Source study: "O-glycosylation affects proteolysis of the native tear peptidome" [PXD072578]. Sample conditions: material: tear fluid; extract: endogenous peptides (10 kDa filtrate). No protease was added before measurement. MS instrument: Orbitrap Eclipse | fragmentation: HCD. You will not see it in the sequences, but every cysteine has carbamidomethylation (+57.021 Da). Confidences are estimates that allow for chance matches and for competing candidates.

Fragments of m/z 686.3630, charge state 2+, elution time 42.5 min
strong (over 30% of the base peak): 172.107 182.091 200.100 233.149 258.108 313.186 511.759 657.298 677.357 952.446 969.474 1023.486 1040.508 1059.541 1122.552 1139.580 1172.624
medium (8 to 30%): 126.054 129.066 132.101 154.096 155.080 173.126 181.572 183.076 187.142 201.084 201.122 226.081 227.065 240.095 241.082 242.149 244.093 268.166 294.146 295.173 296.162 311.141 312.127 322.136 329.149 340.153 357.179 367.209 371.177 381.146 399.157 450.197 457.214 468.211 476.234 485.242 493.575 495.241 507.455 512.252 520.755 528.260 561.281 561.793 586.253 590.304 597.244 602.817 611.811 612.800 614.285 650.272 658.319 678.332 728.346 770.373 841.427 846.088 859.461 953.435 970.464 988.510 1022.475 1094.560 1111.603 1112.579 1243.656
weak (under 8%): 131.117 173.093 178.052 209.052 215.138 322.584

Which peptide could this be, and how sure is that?
1. QAIAENRADAVTL (very strong, 99%)

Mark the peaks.
132.101 → y(1)
172.107 → a(2)
173.093 → AE-CO internal
173.126 → VT-CO internal
182.091 → b(2)-H2O
183.076 → b(2)-NH3
200.100 → b(2)
201.084 → AE internal
201.122 → VT internal
215.138 → y(2)-H2O
226.081 → EN-H2O internal
233.149 → y(2)
244.093 → EN internal
258.108 → ADA internal
295.173 → b(3)-H2O
296.162 → b(3)-NH3
313.186 → b(3)
357.179 → ADAV internal
457.214 → NRAD internal
476.234 → b(9)-H2O++
485.242 → b(9)++
511.759 → b(10)-H2O++
512.252 → b(10)-NH3++
520.755 → b(10)++
561.281 → b(11)-H2O++
611.811 → b(12)-H2O++
677.357 → parent-H2O++
859.461 → y(8)
952.446 → b(9)-NH3
969.474 → b(9)
988.510 → y(9)
1023.486 → b(10)-NH3
1040.508 → b(10)
1059.541 → y(10)
1122.552 → b(11)-NH3
1139.580 → b(11)
1172.624 → y(11)
1243.656 → y(12)

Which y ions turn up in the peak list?
y1, y2, y8, y9, y10, y11 and y12.

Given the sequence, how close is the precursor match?
The theoretical m/z is 686.3650, which gives an error of -2.9 ppm.

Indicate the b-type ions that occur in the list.
b2, b3, b9, b10 and b11.